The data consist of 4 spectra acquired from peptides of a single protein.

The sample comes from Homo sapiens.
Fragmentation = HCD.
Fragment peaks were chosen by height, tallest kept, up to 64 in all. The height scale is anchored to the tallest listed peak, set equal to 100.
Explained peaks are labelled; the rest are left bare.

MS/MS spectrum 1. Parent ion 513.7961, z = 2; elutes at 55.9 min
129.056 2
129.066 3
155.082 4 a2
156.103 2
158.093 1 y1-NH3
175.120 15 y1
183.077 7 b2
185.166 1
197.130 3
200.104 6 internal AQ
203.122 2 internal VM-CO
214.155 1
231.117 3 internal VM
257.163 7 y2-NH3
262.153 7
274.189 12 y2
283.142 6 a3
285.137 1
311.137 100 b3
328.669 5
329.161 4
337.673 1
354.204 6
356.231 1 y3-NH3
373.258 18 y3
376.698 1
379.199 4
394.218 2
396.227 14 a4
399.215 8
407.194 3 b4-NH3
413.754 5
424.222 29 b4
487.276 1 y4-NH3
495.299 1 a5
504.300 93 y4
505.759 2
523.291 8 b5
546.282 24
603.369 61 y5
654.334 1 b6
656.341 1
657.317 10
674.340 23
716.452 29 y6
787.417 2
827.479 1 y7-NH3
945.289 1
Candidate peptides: {"[-17.0265]-QAQLVMVVR": "very high, 99%"}

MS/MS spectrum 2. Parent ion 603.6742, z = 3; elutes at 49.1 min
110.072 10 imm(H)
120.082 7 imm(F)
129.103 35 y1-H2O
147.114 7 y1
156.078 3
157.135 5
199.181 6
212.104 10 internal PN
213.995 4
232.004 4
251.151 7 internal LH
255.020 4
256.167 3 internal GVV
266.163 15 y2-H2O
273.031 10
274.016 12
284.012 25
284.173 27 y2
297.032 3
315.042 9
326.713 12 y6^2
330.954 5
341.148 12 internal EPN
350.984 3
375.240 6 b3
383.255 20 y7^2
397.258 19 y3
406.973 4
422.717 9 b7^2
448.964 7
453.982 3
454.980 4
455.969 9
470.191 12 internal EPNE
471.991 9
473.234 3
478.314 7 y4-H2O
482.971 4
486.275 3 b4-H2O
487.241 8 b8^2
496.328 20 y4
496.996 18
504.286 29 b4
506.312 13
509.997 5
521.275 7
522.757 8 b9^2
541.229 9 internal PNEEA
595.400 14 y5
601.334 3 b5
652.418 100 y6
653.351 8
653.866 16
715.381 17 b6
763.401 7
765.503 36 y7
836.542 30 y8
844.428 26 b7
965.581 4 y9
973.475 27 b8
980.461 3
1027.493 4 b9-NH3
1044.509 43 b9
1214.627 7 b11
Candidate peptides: {"KVFEPNEEALGVVLHK": "very high, 99%"}

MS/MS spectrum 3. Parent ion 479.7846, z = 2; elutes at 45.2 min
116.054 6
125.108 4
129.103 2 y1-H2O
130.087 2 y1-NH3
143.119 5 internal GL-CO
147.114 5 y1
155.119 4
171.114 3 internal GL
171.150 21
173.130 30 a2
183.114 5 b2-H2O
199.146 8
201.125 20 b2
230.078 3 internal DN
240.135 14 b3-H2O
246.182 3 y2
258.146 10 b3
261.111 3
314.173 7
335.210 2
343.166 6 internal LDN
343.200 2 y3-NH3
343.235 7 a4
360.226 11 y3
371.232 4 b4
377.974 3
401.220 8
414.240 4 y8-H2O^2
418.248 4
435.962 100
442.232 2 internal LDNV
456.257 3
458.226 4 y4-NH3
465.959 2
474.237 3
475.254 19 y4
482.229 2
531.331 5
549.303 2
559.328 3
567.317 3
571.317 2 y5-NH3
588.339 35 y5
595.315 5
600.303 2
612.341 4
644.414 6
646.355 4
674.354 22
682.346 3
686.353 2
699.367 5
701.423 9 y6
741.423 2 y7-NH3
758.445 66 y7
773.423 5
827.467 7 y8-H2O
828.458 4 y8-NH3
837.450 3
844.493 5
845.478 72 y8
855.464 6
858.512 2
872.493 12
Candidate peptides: {"LSGLLDNVK": "very high, 99%"}

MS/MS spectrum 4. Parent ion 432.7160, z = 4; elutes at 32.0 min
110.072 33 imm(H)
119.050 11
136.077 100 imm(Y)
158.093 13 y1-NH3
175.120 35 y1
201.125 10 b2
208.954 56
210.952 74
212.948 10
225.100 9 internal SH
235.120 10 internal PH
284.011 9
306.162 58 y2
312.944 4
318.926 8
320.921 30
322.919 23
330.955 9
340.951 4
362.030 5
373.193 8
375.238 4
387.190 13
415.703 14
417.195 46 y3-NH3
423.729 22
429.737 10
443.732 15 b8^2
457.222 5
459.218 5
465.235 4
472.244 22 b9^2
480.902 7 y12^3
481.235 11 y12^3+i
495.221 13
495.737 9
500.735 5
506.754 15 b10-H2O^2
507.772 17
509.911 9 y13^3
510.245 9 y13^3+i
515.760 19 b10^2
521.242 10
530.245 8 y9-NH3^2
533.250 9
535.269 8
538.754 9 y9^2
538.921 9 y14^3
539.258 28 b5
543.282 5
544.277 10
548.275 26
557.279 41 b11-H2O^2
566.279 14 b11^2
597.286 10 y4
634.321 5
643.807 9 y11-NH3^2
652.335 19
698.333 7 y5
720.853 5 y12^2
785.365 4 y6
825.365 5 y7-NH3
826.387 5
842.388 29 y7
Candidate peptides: {"LSSHNLPHGSTYQMR": "very high, 99%"}

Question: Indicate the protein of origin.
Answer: Mitochondrial import inner membrane translocase subunit TIM44 (TIMM44, O43615).

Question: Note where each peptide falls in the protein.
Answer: LSSHNLPHGSTYQMR (25-39), LSGLLDNVK (60-68), KVFEPNEEALGVVLHK (222-237), QAQLVMVVR (394-402).

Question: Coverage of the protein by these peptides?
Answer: 49 of 452 residues covered (11%).